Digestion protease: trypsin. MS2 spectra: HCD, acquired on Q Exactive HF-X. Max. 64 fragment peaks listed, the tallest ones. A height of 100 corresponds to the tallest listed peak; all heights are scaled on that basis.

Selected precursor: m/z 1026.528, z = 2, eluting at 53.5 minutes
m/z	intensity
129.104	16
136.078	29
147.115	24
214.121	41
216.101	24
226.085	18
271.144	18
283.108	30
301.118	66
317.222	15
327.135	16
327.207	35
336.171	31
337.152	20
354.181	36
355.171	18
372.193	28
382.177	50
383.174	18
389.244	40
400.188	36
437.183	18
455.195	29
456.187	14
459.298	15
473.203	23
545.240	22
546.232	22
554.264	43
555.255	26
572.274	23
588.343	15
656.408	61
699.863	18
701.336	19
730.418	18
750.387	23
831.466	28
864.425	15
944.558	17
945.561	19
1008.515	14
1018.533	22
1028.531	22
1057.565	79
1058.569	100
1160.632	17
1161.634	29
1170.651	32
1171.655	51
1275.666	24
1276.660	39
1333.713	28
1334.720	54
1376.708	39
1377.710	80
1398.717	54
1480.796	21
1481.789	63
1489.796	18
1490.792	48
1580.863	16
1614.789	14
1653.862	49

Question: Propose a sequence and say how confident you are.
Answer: {"ENGVYLTDSELTAAEAAAVK": "99%"}

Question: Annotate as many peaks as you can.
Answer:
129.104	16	y1-H2O
136.078	29	Imm-Y
147.115	24	y1
214.121	41	internal AAA
216.101	24	a2
226.085	18	b2-H2O
271.144	18	internal NGV
283.108	30	b3-H2O
301.118	66	b3
317.222	15	y3
327.135	16	?
327.207	35	?
336.171	31	?
337.152	20	?
354.181	36	?
355.171	18	?
372.193	28	a4
382.177	50	b4-H2O
383.174	18	?
389.244	40	?
400.188	36	b4
437.183	18	?
455.195	29	?
456.187	14	?
459.298	15	y5
473.203	23	?
545.240	22	b5-H2O
546.232	22	b5-NH3
554.264	43	?
555.255	26	?
572.274	23	?
588.343	15	y6
656.408	61	?
699.863	18	?
701.336	19	?
730.418	18	y8
750.387	23	?
831.466	28	y9
864.425	15	?
944.558	17	y10
945.561	19	y10 iso1
1008.515	14	?
1018.533	22	?
1028.531	22	?
1057.565	79	?
1058.569	100	?
1160.632	17	y12
1161.634	29	?
1170.651	32	?
1171.655	51	?
1275.666	24	y13
1276.660	39	?
1333.713	28	?
1334.720	54	?
1376.708	39	y14
1377.710	80	?
1398.717	54	?
1480.796	21	?
1481.789	63	?
1489.796	18	y15
1490.792	48	?
1580.863	16	?
1614.789	14	?
1653.862	49	?
Likely interfering peptide: EGASQVFYIGTNEPAVLEK, 2+, precursor 1026.54. Ions: y3 = 389.244, b5 = 473.203, b6 = 572.274, y6 = 656.408, y10 = 1057.565, y11 = 1170.651, y12 = 1333.713, y13 = 1480.796